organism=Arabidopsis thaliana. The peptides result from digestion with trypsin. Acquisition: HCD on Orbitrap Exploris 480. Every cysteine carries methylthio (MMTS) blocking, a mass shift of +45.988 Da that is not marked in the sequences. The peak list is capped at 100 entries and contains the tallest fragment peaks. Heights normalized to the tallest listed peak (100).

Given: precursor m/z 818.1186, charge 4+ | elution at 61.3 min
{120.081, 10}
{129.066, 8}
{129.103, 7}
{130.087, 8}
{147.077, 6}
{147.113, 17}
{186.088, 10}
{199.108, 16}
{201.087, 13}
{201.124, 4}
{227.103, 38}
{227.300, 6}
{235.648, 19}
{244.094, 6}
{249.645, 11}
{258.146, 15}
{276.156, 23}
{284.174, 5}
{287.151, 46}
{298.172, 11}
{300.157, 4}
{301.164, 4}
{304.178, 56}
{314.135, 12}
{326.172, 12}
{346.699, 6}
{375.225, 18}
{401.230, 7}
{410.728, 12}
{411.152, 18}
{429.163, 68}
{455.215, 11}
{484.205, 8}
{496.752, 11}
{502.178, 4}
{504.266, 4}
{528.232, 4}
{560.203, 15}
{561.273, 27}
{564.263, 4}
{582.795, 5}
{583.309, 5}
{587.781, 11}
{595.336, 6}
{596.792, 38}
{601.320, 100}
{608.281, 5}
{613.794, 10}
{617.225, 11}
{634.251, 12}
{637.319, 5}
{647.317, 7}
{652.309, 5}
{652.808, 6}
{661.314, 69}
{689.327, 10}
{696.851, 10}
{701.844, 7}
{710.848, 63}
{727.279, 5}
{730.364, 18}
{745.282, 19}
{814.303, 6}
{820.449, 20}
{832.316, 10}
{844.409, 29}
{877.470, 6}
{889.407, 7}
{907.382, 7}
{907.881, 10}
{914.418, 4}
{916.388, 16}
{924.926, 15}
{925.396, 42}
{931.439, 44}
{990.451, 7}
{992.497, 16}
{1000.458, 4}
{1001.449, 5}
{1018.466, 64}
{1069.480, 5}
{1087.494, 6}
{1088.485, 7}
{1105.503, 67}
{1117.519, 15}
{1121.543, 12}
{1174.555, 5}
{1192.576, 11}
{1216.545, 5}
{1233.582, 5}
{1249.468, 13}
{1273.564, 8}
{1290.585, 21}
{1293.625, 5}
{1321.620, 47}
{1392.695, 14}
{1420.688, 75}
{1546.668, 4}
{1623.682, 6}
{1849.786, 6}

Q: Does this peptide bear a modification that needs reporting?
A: No reportable modification.

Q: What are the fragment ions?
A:
mz,ion
147.11,y1 +K
276.16,y2 +E
375.23,y3 +V
504.27,y4 +E
601.32,y5 +P
301.16,y5^2
730.36,y6 +E
844.41,y7 +N
931.44,y8 +S
1018.47,y9 +S
1105.50,y10 +S
1290.59,y12 +GQ
1623.68,y15 +SDM
1849.79,y17 +PE
925.40,y17^2
304.18,b2 +FR
401.23,b3 +P
249.65,b4^2 +P
595.34,b5 +P
298.17,b5^2
346.70,b6^2 +P
820.45,b7 +Q
410.73,b7^2
877.47,b8 +G
992.50,b9 +D
496.75,b9^2
1121.54,b10 +E
561.27,b10^2
1192.58,b11 +A
596.79,b11^2
1321.62,b12 +E
661.31,b12^2
1420.69,b13 +V
710.85,b13^2
924.93,b17^2
990.45,b18^2 +M
129.10,y1-H2O
130.09,y1-NH3
258.15,y2-H2O
583.31,y5-H2O
914.42,y8-NH3
1000.46,y9-H2O
1001.45,y9-NH3
1087.49,y10-H2O
1088.49,y10-NH3
1216.55,y11-NH3
608.28,y11-H2O^2
1273.56,y12-NH3
916.39,y17-H2O^2
287.15,b2-NH3
652.31,b12-H2O^2
701.84,b13-H2O^2
1293.63,a12
1392.70,a13
186.09,internal-QG
199.11,internal-PE-CO
201.09,internal-EA
227.10,internal-PE
244.09,internal-NE
300.16,internal-AEV
314.14,internal-PES
326.17,internal-EVP
429.16,internal-PESD
455.22,internal-EVPE
560.20,internal-PESDM
617.23,internal-PESDMG
120.08,imm F
652.81,b12-H2O^2 13C

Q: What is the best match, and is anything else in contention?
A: FRPPPPQGDEAEVPESDMGQSSSNEPEVEK [firm]